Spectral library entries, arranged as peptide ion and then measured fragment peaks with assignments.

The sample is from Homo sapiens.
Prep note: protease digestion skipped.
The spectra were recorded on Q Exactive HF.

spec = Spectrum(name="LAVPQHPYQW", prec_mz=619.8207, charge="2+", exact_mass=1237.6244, msms={86.0971: (659, "immonium L/I"), 87.0448: 134, 87.0561: 74, 89.0604: 491, 97.0656: 76, 101.0716: (112, "immonium Q"), 110.0718: (454, "immonium H"), 111.0449: 116, 120.0813: 303, 123.0810: 83, 129.1032: 360, 130.7901: 327, 130.8040: 161, 133.0863: 447, 136.0762: (137, "immonium Y"), 157.1340: (360, "a2"), 159.0924: (119, "immonium W"), 166.0873: 108, 177.1125: 116, 185.1288: (999, "b2"), 188.0707: 245, 205.0977: (126, "y1"), 209.3882: 115, 235.1193: (85, "int(HP)"), 237.1237: 82, 261.1233: (74, "int(PY)"), 315.1466: (86, "y2-18"), 363.1771: (255, "int(PQH)"), 389.1832: (118, "int(PYQ)"), 399.1801: 90, 523.1577: 80, 545.2496: 157, 593.2725: (182, "y4"), 682.3068: 77, 712.3185: 80, 730.3311: (85, "y5"), 751.3527: (242, "int(PQHPYQ)"), 925.3872: 226, 955.4448: (724, "y7"), 1124.9059: 92})
Estimated probability: 99%

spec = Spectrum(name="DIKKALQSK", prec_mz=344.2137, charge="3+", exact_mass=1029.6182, msms={72.0814: 66, 83.6986: 75, 84.0450: (108, "immonium Q-17"), 84.0814: (999, "immonium K-17"), 85.0653: 43, 86.0970: (887, "immonium L/I"), 88.0399: (266, "a1"), 88.0763: 98, 101.0718: (64, "immonium Q"), 101.1078: (47, "immonium K"), 105.1647: 41, 120.0811: 70, 129.1025: (833, "y1-18"), 130.0864: (176, "y1-17"), 130.7825: 113, 130.7947: 59, 136.0760: 121, 147.1130: (123, "y1"), 156.1020: 38, 183.1133: 66, 184.0968: 42, 197.1285: 46, 199.2174: 138, 201.1236: (700, "a2"), 203.1029: 69, 219.1356: 191, 234.1450: (92, "y2"), 241.2355: 41, 257.1972: (41, "int(KK)"), 326.1597: 40, 326.1965: 290, 362.2034: (54, "y3"), 369.2494: 45, 401.7602: (45, "y7^2"), 441.3175: (48, "int(IKKA)"), 475.2869: (73, "y4"), 523.1327: 45, 546.3247: (216, "y5"), 674.4188: (220, "y6"), 689.3452: 138})
Estimated probability: 99%

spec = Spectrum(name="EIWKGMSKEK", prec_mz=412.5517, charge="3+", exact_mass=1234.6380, msms={86.0971: (741, "immonium L/I"), 88.0400: 81, 102.0557: (109, "a1"), 104.0534: (165, "immonium M"), 120.0811: 86, 127.0869: 76, 129.1026: (999, "y1-18"), 130.0654: 91, 130.0866: (154, "y1-17"), 130.7834: 72, 130.7896: 151, 132.1025: 71, 136.0760: 120, 141.1025: 123, 147.1131: (141, "y1"), 159.0919: (654, "immonium W"), 170.0603: 115, 186.1241: (434, "int(KG)"), 197.1289: 796, 214.1190: 78, 215.1393: (366, "a2"), 216.1336: (84, "int(SK)"), 235.1084: 75, 243.1344: (110, "b2"), 257.1250: 175, 258.1450: (101, "y2-18"), 276.1563: (98, "y2"), 298.1553: 266, 315.1824: (102, "int(WK)"), 376.1523: 146, 491.2825: (328, "y4"), 494.2715: 96, 541.3010: 88, 565.3094: 327, 578.3088: 70, 596.3197: (184, "b5-18"), 679.3456: (470, "y6"), 780.4380: 186, 807.4391: (80, "y7"), 1113.5272: 73})
Estimated probability: 99%

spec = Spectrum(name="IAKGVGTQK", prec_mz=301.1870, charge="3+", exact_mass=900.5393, msms={70.0659: 56, 72.0815: (54, "immonium V"), 83.6932: 39, 84.0814: (220, "immonium K-17"), 86.0970: (999, "immonium L/I"), 129.1025: (795, "y1-18"), 130.0867: (44, "y1-17"), 130.7685: 50, 137.1334: 94, 147.1129: (57, "y1"), 167.0822: 52, 183.1131: 28, 187.0281: 36, 200.1396: (86, "int(AK)"), 201.1349: 39, 205.0385: 36, 207.0340: 26, 237.0704: 25, 240.1345: 36, 241.9868: 43, 255.0810: 46, 257.1608: (40, "y2-18"), 258.1454: (47, "y2-17"), 259.9980: 90, 283.0484: 25, 283.0760: 85, 284.1496: 39, 313.1872: 37, 328.2347: 64, 376.2203: (25, "y3"), 390.2535: 28, 394.7357: (34, "y8^2"), 415.2300: (44, "y4-18"), 433.2394: (98, "y4"), 567.2175: 28, 571.3192: (40, "y6-18"), 589.3312: (317, "y6"), 603.2382: 57, 603.3857: 33, 717.4247: (77, "y7")})
Estimated probability: 99%

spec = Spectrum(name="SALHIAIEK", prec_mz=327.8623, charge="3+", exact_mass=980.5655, msms={70.0296: 82, 70.0659: 59, 72.0815: 74, 84.0814: (397, "immonium K-17"), 86.0971: (777, "immonium L/I"), 87.0560: 161, 88.0764: 61, 100.1126: 359, 102.0556: (164, "immonium E"), 110.0718: (603, "immonium H"), 129.1026: (387, "y1-18"), 130.0866: (281, "y1-17"), 130.7515: 86, 130.7741: 164, 130.7878: 320, 130.7989: 193, 136.0760: 161, 147.1132: (368, "y1"), 157.1339: 158, 159.0767: (234, "b2"), 166.0615: 166, 185.1290: 74, 223.1559: 180, 234.1238: 144, 240.1342: 66, 249.0954: 367, 249.1163: 175, 251.1504: 504, 258.1454: (183, "y2-18"), 261.1559: 999, 276.1560: (153, "y2"), 322.1879: (280, "precursor-17^3"), 389.2413: (81, "y3"), 435.2723: (165, "int(ALHI)"), 460.2770: (251, "y4"), 523.1497: 117, 564.3152: 93, 573.3617: (401, "y5"), 710.4202: (157, "y6"), 876.5093: 80})
Estimated probability: 99%